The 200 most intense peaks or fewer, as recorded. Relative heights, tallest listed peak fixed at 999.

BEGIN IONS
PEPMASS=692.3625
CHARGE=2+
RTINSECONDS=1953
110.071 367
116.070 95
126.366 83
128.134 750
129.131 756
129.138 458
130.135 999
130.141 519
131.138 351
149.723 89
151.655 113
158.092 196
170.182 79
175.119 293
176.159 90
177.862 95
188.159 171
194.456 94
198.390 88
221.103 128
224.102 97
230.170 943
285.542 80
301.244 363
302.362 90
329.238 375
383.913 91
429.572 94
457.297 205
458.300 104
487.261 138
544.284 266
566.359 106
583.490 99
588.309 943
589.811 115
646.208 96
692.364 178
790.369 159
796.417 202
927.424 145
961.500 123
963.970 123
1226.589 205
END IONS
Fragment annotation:
* 175.119 = y1 +R
* 487.261 = y5
* 588.309 = y6 +T
* 790.369 = y8 +SD
* 927.424 = y9 +H
* 329.238 = b1 +(+229.16)-V
* 457.297 = b2 +Q
* 796.417 = b5 +HSD
* 158.092 = y1-NH3
* 301.244 = a1
* 566.359 = a3
* 692.364 = precursor 2+
* 110.071 = imm. H
* 230.170 = intact tag
* 128.134 = reporter
* 129.131 = reporter
* 129.138 = reporter
* 130.135 = reporter
* 130.141 = reporter
* 131.138 = reporter
* 458.300 = b2 iso1
Likeliest peptide: (+229.16)-VQHSDTPSGAR
Probability: 99%
Chemical formula: C54[13C]4H95N18[15N]O20
Monoisotopic mass: 1382.7105 Da
Precursor mass error: -0.1 ppm
Share of listed intensity explained: 77%
Backbone bonds with an ion: 6 of 10
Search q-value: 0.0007
Organism: Homo sapiens
Order not fixed by the main ion series: S4-D5, P7-A10

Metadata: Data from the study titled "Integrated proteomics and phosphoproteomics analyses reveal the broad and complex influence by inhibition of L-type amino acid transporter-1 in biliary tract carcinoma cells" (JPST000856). In terms of species, the sample is from Homo sapiens. Recorded for this sample: strain: KKU-213; material: biliary tract cancer cells; extract: whole proteome. Digest: trypsin. MS/MS acquired on Q Exactive.